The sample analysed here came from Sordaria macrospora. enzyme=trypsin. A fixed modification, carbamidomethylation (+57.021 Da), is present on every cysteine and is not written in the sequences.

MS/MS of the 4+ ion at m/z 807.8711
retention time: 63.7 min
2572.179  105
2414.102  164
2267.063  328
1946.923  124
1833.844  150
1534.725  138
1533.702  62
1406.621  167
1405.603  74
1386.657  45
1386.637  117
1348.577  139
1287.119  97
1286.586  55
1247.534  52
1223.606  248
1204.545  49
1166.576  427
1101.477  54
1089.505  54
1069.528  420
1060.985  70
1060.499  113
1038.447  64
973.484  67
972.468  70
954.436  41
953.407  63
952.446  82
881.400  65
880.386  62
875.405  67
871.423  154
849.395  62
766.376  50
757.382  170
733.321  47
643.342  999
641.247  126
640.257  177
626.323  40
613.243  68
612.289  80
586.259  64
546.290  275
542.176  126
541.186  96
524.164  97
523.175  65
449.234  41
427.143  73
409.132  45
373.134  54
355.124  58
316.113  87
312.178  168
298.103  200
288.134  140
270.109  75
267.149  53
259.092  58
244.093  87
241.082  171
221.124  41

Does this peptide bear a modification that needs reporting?
The answer is no.

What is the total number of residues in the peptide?
Length: 28 residues.

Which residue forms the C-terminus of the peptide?
Residue: arginine (R).

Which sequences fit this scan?
EGEENVGTFFGDIHYFYGPPTNNPPHHR
Match confidence: very strong, 99%

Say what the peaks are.
y5 at 643.342, y10 at 1166.576, y9 at 1069.528, y4 at 546.290, y11 at 1223.606, b3-18 at 298.103, b6-18 at 640.257, internal EE-18 at 241.082, y6 at 757.382, y2 at 312.178, y7 at 871.423, y15 at 1833.844, b6-17 at 641.247, b5-17 at 542.176, y16 at 1946.923, b5-18 at 541.186, b3 at 316.113, internal EN at 244.093, b4-18 at 427.143, y8 at 972.468, internal EEN-18 at 355.124, internal EE at 259.092, internal EEN at 373.134, y12 at 1386.657, y3 at 449.234, y5-17 at 626.323

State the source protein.
Uncharacterized protein (SMACR_00499, A0A8S9A5G4), residues 5 to 32.

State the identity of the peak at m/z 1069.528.
m/z 1069.528 is due to y9, that is, the last 9 residues (PTNNPPHHR), charge 1+.